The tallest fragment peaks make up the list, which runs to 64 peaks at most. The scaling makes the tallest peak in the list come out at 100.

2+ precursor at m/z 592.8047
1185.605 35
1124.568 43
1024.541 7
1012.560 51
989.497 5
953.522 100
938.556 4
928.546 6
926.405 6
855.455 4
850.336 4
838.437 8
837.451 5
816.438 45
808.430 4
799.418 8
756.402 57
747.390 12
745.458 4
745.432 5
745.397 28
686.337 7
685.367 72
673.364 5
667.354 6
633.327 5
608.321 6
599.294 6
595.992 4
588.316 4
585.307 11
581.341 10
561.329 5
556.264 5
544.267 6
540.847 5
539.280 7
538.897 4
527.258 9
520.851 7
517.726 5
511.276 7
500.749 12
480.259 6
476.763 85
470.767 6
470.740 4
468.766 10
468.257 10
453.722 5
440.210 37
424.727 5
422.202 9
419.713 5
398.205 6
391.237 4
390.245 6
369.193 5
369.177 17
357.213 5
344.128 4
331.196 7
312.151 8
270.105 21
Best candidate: GDPVAALETALQ
Match probability: 30%
Neutral mass: 1183.595 Da
Fragment assignments:
b3: 270.105
int. DPV: 312.151
y3: 331.196
b4: 369.177
b5-H2O: 422.202
b5: 440.210
y5-NH3: 544.267
y7: 745.397
y8-NH3: 799.418
y8: 816.438
y10: 1012.560

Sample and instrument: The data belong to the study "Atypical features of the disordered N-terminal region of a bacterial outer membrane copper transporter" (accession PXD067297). Organism(s): Caulobacter vibrioides NA1000. The sample: strain: NA1000; medium: PYE. Digestion was done with trypsin. The mass spectrometer used for acquisition was timsTOF Pro.